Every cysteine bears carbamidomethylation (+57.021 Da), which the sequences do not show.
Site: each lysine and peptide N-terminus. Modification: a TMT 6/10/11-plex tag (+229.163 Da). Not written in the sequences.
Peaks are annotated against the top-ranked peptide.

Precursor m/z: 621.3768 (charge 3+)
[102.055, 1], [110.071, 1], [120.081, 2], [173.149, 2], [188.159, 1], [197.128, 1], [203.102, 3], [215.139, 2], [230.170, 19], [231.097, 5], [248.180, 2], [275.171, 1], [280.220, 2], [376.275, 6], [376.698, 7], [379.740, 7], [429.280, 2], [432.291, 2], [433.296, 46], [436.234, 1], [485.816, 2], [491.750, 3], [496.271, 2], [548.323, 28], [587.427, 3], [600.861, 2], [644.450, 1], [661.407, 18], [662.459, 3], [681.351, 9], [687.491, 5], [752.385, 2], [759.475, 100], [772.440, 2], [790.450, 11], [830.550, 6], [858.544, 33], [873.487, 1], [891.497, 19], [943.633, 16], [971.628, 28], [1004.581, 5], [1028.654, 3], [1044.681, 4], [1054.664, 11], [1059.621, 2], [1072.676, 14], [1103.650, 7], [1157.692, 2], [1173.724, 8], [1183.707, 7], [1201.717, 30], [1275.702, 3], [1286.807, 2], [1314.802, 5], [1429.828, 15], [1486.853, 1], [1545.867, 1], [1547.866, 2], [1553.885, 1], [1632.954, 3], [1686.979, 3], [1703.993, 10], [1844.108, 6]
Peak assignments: 376.275 = y1 +K, 433.296 = y2 +G, 548.323 = y3 +D, 661.407 = y4 +L, 790.450 = y5 +E, 891.497 = y6 +T, 1004.581 = y7 +I, 1103.650 = y8 +V, 1275.702 = y10 +GD, 587.427 = b1 +K, 644.450 = b2 +G, 759.475 = b3 +D, 858.544 = b4 +V, 971.628 = b5 +I, 1072.676 = b6 +T, 1201.717 = b7 +E, 1314.802 = b8 +L, 1429.828 = b9 +D, 1486.853 = b10 +G, 772.440 = y5-H2O, 873.487 = y6-H2O, 1054.664 = b6-H2O, 1183.707 = b7-H2O, 830.550 = a4, 943.633 = a5, 1044.681 = a6, 1173.724 = a7, 1286.807 = a8, 197.128 = int(IT-H2O), 203.102 = int(TE-CO), 215.139 = int(IT), 231.097 = int(TE), 102.055 = immonium E, 230.170 = whole tag
Putative IDs:
#1 KGDVITELDGK, probability 99%
Precursor error: -2.3 ppm
Intensity explained: 84%
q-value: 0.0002
From protein: Serine protease HtrA-like (SAV1023, Q99V70)
Location: 719-729
Species: Staphylococcus aureus
Order not shown by the fragments: none

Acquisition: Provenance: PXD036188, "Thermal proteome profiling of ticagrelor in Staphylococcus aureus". Sampled organism(s): Staphylococcus aureus. Recorded for this sample: tmt mix: ticagrelor doses and temperatures (2D thermal proteome profiling). The digest was prepared with trypsin. Mass spectrometer: Q Exactive.